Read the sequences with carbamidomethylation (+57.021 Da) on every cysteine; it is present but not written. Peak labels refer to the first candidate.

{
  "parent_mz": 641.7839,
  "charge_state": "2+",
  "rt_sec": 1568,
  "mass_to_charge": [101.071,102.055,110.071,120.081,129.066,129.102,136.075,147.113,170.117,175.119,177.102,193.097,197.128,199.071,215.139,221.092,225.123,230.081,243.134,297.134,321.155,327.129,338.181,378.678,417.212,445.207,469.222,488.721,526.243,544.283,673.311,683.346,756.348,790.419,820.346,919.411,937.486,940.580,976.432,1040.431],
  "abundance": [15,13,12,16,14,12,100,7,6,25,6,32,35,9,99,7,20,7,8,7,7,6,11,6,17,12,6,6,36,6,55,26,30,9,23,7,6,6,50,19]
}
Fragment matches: {"y1+ +R": 175.12, "y2+ +Y": 338.18, "y3+ +M": 469.22, "y4+ +G": 526.24, "y5+ +F": 673.31, "y6+ +M(+15.99)": 820.35, "y8+ +GY": 1040.43, "b2+ +EI": 243.13, "y2-NH3+": 321.16, "y6-CH4SO+": 756.35, "y7-CH4SO+": 919.41, "y8-CH4SO+": 976.43, "b2-H2O+": 225.12, "b4-H2O+": 445.21, "a1+": 102.06, "a2+": 215.14, "int. GY-CO": 193.10, "int. GY": 221.09, "F immonium": 120.08, "Y immonium": 136.08}
Putative peptide: EIGYM(+15.99)FGMYR (99%)
Modifications: oxidation on M5
Molecular formula: C58H83N13O16S2
Calculated monoisotopic mass: 1281.5522 Da
Protein match: Glutamate dehydrogenase (Cthe_0374, A3DCD3)
Location: 172-181
Taxon: Acetivibrio thermocellus
Neutral mass: 1281.553 Da
Order not fixed by the main ion series: E1-I2, G3-Y4

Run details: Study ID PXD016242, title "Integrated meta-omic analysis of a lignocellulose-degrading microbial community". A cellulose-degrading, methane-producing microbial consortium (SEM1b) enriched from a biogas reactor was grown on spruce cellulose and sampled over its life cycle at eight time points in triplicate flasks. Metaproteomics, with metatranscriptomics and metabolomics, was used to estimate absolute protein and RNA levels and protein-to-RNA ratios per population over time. Experimental condition: organism: SEM1b microbial consortium (Ruminiclostridium thermocellum, Coprothermobacter proteolyticus, Methanothermobacter thermautotrophicus and others); material: cells from culture; medium: spruce cellulose medium; time: 13 h. Digestion was done with trypsin. MS2 spectra: HCD, acquired on Q Exactive.